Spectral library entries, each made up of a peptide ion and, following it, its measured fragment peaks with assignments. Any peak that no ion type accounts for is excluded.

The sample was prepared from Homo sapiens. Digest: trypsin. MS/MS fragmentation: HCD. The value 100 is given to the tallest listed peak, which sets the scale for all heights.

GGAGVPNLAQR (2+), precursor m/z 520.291
175.120 3 <y_1> / 186.089 4 <b_3> / 212.104 3 <int. PN> / 215.115 5 <a_4> / 243.111 19 <b_4>
314.184 27 <a_5> / 324.168 1 <b_5-H2O> / 325.188 1 <int. PNL> / 342.179 8 <b_5> / 349.703 7 <y_6++>
374.216 1 <y_3> / 487.302 2 <y_4> / 601.346 3 <y_5> / 681.372 3 <y_6-NH3> / 698.400 100 <y_6>
854.491 4 <y_8>
Assignment confidence: firm, 99%